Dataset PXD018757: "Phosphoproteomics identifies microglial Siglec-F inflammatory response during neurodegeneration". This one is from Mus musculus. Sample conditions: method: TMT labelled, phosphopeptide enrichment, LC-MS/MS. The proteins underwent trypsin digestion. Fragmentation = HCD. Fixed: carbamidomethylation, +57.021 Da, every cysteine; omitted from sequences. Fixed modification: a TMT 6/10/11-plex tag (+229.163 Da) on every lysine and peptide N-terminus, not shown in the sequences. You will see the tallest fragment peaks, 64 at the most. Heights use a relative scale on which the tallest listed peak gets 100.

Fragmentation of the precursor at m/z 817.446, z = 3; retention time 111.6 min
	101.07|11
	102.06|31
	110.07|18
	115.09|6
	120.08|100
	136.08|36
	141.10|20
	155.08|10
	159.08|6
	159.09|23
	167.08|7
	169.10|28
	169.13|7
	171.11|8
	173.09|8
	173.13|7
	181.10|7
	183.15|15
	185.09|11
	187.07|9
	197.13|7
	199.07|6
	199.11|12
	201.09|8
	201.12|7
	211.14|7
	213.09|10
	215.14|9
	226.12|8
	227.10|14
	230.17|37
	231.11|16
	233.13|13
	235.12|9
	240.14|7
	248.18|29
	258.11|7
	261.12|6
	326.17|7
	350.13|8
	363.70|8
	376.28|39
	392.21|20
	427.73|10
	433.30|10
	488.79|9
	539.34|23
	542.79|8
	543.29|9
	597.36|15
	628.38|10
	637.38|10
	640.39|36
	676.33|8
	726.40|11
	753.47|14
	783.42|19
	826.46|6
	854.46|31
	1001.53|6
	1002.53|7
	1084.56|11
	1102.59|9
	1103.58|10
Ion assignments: 376.28 (y1+ +K), 539.34 (y2+ +Y), 640.39 (y3+ +T), 753.47 (y4+ +L), 597.36 (b4+), 726.40 (b5+ +E), 783.42 (b6+ +G), 854.46 (b7+ +A), 1001.53 (b8+ +F), 1102.59 (b9+ +T), 543.29 (y7-NH3++), 1084.56 (b9-H2O+), 826.46 (a7+), 258.11 (int(EGA)), 326.17 (int(PVE)), 350.13 (int(FSD)), 102.06 (immonium E), 120.08 (immonium F), 136.08 (immonium Y), 230.17 (tag ion), 1002.53 (b8+ isotope), 1103.58 (b9+ isotope)
Proposed peptide: NGPVEGAFTVFSDFLTYK
Confidence: almost certain
Modified residues: only the fixed ones; Explained intensity: 51%; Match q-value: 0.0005; From protein: Cathepsin B (Ctsb, P10605); Organism: Mus musculus; Order not fixed by the main ion series: N1-V4, V10-F14